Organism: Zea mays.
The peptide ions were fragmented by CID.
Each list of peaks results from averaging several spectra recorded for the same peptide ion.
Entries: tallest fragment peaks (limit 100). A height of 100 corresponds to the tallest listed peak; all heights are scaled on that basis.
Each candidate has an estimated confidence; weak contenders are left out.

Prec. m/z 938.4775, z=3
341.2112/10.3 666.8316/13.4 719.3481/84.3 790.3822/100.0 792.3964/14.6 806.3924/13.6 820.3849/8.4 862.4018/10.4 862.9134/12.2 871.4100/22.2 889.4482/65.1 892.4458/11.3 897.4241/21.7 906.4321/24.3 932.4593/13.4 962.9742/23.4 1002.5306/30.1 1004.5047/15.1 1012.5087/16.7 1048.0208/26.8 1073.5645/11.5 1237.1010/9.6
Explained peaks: y7 = 719.3481; y8 = 790.3822; y9 = 889.4482; y10 = 1002.5306; y11 = 1073.5645; y23(2+) = 1237.1010; b3 = 341.2112; b11(2+) = 666.8316; b14(2+) = 820.3849; b16(2+) = 906.4321; b17(2+) = 962.9742; b18(2+) = 1012.5087; b19(2+) = 1048.0208; y17-NH3(2+) = 862.9134; b15-NH3(2+) = 862.4018; b16-H2O(2+) = 897.4241; parent-H2O(3+) = 932.4593
Best hit: LNLAQTMYHFISGYTALVAGTEDGIK - 90%
Modified residues: none; Formula: C127H197N31O39S; Order not shown by the fragments: L1-L3, A4-I11, S12-Y14, G20-K26